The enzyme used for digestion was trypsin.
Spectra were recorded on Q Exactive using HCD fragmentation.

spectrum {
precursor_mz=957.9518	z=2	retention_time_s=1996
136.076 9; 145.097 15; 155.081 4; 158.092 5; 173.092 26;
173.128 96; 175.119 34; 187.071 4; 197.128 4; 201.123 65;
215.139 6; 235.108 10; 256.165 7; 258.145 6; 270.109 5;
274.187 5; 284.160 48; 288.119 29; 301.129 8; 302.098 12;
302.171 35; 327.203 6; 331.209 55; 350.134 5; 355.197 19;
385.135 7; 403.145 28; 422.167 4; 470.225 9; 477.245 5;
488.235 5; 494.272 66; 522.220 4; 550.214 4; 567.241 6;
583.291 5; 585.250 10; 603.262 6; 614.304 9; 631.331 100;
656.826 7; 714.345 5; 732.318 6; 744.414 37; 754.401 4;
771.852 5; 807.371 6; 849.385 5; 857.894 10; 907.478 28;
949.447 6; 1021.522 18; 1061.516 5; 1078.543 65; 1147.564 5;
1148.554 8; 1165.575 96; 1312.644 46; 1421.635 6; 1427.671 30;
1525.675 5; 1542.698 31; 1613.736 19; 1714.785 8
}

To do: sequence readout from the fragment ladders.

The neutral mass is 1913.889 Da for the 2+ precursor at m/z 957.9518.

y series from the C-terminal end, starting value H2O + H+ (19.018):
y1 175.119: +156.101 = R
y2 274.187: +99.068 = V
y3 331.209: +57.022 = G
y4 494.272: +163.063 = Y
y5 631.331: +137.059 = H
y6 744.414: +113.083 = L/I
y7 907.478: +163.064 = Y
y8 1021.522: +114.044 = N
y9 1078.543: +57.021 = G
y10 1165.575: +87.032 = S
y11 1312.644: +147.069 = F
y12 1427.671: +115.027 = D
y13 1542.698: +115.027 = D
y14 1613.736: +71.038 = A
y15 1714.785: +101.049 = T
Step from the last y ion to MH+: 200.11 = tentatively L/I + S, or T + V, order unknown

b ions: N-terminus first, starting mass one proton (1.007):
b2 201.123: +200.116 = tentatively L/I + S, or T + V, order unknown
b3 302.171: +101.048 = T
b(n) 488.235: +186.064 = tentatively W, or A + D, or E + G, order unknown
b(n) 603.262: +115.027 = D
b(n) 1421.635: +818.373 = a gap, not read here

Sequence with mass gaps: (200.116 Da)TADDFSGNYLHYGVR. Leu and Ile weigh the same, so both are written L.

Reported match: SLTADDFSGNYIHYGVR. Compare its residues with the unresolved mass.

Gap 200.116 -> SL (200.116)
The peptide's calculated mass is 1913.891 Da.

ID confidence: 99%
Marked peaks: 136.076 (immonium Y), 145.097 (int. TA-CO), 155.081 (int. TA-H2O), 158.092 (y1-NH3+), 173.092 (int. TA), 173.128 (a2+), 175.119 (y1+), 187.071 (int. AD), 197.128 (int. LT-H2O), 201.123 (b2+), 215.139 (int. LT), 235.108 (int. FS), 270.109 (int. TAD-H2O), 274.187 (y2+), 284.160 (b3-H2O+), 288.119 (int. TAD), 301.129 (int. HY), 302.098 (int. ADD), 302.171 (b3+), 331.209 (y3+), 350.134 (int. DFS), 355.197 (b4-H2O+), 403.145 (int. TADD), 422.167 (int. SGNY), 470.225 (b5-H2O+), 477.245 (y4-NH3+), 488.235 (b5+), 494.272 (y4+), 583.291 (y10++), 585.250 (b6-H2O+), 603.262 (b6+), 614.304 (y5-NH3+), 631.331 (y5+), 656.826 (y11++), 714.345 (y12++), 732.318 (b7-H2O+), 744.414 (y6+), 771.852 (y13++), 807.371 (y14++), 849.385 (y15-NH3++), 857.894 (y15++), 907.478 (y7+), 949.447 (precursor-NH3++), 1021.522 (y8+), 1061.516 (y9-NH3+), 1078.543 (y9+), 1147.564 (y10-H2O+), 1148.554 (y10-NH3+), 1165.575 (y10+), 1312.644 (y11+), 1421.635 (b13+), 1427.671 (y12+), 1525.675 (y13-NH3+), 1542.698 (y13+), 1613.736 (y14+), 1714.785 (y15+)